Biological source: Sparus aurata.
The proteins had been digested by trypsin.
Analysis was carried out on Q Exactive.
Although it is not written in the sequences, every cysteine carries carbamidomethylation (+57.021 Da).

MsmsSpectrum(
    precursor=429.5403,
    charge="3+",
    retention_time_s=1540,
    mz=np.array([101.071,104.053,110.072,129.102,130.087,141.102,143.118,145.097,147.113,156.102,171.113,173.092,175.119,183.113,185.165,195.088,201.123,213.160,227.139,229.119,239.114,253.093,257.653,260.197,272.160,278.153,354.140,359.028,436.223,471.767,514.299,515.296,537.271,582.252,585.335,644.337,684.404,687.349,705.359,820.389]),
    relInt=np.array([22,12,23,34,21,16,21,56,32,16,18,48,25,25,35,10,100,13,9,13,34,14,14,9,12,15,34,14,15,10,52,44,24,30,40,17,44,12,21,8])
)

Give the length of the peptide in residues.
A total of 12 residues.

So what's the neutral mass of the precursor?
1285.599 Da [(m/z − 1.00728) × 3].

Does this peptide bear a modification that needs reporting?
Nope.

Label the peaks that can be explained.
147.11 [y_1 +K], 278.15 [y_2 +M], 436.22 [y_4 +GT], 537.27 [y_5 +T], 705.36 [y_7 +PA], 820.39 [y_8 +D], 229.12 [b_2 +DI], 582.25 [b_5 +THD], 129.10 [y_1-H2O], 130.09 [y_1-NH3], 687.35 [y_7-H2O], 201.12 [a_2], 354.14 [internal THD], 104.05 [imm(M)], 110.07 [imm(H)]

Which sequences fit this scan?
DITHDPATGTMK
Match probability: 99%
Probably co-isolated: TAVAPIER (2+, m/z 428.75): 173.09 [b_2], 175.12 [y_1], 272.16 [b_3], 514.30 [y_4], 585.34 [y_5], 684.40 [y_6]